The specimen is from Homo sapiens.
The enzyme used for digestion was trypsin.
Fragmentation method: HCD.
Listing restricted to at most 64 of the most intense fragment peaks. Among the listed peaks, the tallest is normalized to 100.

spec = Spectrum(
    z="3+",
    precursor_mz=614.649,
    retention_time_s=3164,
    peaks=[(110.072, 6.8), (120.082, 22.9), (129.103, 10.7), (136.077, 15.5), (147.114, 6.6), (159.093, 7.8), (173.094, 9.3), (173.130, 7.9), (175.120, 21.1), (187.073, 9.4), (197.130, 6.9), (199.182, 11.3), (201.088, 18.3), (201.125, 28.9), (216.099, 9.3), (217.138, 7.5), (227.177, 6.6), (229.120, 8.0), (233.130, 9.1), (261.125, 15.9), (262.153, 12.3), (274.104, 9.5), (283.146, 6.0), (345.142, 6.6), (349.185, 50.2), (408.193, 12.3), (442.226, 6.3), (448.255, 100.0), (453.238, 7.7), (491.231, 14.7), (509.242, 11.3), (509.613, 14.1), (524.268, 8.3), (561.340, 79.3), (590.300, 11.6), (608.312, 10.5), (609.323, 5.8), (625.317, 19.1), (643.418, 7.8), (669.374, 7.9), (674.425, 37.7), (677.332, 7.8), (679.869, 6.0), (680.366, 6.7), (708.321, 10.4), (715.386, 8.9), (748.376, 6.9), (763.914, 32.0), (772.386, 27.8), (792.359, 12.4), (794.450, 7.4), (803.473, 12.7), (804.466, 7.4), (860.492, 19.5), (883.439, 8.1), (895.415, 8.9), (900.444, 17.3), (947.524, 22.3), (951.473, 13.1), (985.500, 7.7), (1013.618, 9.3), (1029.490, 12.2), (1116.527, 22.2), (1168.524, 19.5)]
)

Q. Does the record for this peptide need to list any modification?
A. No, none.

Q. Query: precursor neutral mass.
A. It is 1840.925 Da, since (m/z − 1.00728) × 3 gives that value.

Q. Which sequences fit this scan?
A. PYFTVSAESGELLVSSR
Probability: 99%

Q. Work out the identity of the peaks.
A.
- 120.082: immonium F
- 136.077: immonium Y
- 173.094: internal AE-CO
- 173.130: internal TV-CO
- 175.120: y1
- 187.073: internal GE
- 199.182: internal LL-CO
- 201.088: internal AE
- 201.125: internal TV
- 227.177: internal LL
- 233.130: a2
- 261.125: b2
- 262.153: y2
- 274.104: internal ESG
- 345.142: internal AESG
- 349.185: y3
- 408.193: b3
- 448.255: y4
- 491.231: b4-H2O
- 509.242: b4
- 561.340: y5
- 590.300: b5-H2O
- 608.312: b5
- 674.425: y6
- 677.332: b6-H2O
- 748.376: b7-H2O
- 803.473: y7
- 860.492: y8
- 947.524: y9
- 1168.524: b11

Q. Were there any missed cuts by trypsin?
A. No, none.

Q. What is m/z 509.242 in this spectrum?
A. What appears at m/z 509.242 is b4, namely the first 4 residues (PYFT), charge 1+.